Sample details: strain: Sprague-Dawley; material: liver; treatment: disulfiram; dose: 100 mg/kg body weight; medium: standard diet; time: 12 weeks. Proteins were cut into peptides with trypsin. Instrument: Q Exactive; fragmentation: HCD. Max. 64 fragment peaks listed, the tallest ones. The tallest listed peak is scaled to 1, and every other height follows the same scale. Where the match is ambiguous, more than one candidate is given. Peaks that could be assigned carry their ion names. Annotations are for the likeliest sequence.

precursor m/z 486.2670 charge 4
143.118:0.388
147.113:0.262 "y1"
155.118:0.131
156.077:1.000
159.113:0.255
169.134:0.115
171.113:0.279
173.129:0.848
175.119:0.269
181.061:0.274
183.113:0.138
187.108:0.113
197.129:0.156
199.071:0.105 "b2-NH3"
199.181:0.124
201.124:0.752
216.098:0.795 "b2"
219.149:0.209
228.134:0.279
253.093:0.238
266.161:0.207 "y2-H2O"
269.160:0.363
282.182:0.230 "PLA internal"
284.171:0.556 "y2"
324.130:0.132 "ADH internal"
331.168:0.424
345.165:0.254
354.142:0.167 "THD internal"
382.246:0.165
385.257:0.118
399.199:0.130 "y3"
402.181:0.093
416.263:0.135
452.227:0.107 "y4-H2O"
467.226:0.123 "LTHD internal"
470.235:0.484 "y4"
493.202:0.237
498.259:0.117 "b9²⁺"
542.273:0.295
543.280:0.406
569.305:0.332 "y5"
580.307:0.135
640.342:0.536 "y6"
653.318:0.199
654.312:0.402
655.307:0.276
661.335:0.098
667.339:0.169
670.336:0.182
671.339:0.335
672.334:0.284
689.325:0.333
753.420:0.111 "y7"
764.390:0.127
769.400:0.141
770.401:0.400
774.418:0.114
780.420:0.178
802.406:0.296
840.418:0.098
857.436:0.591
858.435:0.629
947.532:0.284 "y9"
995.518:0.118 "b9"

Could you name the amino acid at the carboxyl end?
Lysine, symbol K.

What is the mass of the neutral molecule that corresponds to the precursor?
1941.039 Da, which is the difference m/z − 1.00728 multiplied by 4.

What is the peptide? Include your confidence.
1) SQLSLLTHDPPLAVADHK | 99%
Probably co-isolated: LSVQC(cam)LLH, charge 2, m/z 485.26; its peaks: y1 = 156.077, b2 = 201.124, y2 = 269.160, y3 = 382.246, y4 = 542.273, y5 = 670.336, y6 = 769.400